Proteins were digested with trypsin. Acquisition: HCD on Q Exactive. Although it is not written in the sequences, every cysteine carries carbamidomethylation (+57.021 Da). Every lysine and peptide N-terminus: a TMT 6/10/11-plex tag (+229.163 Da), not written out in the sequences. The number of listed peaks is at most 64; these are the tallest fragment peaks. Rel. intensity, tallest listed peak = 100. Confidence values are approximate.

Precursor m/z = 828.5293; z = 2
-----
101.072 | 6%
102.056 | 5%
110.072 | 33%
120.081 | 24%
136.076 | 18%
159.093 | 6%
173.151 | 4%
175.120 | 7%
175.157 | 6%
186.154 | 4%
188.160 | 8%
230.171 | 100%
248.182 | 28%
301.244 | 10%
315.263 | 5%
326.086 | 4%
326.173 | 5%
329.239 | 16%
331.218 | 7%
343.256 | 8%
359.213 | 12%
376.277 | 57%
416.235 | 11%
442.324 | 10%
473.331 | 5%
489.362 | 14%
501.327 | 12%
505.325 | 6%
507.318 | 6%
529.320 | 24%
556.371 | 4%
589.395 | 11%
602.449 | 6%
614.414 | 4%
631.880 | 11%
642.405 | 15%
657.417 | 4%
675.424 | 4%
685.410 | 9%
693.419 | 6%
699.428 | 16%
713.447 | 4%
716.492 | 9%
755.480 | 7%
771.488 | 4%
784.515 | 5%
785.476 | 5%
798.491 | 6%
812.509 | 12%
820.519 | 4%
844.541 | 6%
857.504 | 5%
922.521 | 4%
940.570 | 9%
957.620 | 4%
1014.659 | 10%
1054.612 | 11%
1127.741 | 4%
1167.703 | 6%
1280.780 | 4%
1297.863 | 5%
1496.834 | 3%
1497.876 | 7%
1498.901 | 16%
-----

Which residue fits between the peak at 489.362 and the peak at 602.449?
A gap of 113.087 fits leucine or isoleucine (L/I), residue mass 113.084.

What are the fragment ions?
230.171 = cleaved tag, 376.277 = y1, 529.320 = b3, 699.428 = b5, 642.405 = b4, 489.362 = y2, 812.509 = b6, 501.327 = a3, 359.213 = b1, 416.235 = b2, 1054.612 = b8, 1014.659 = y7, 940.570 = b7, 716.492 = y4, 331.218 = a1, 844.541 = y5, 602.449 = y3, 101.072 = immonium Q, 1167.703 = b9, 102.056 = immonium E, 1297.863 = y10, 784.515 = a6, 1127.741 = y8, 614.414 = a4, 1280.780 = b10

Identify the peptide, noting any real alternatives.
EGLLGLQNLLK (prob. 0.99)

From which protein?
CLIP-associating protein 1 (CLASP1, Q7Z460), residues 874 to 884; the same sequence is also encoded elsewhere (other genes: 1).

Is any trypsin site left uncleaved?
Missed cleavages: none.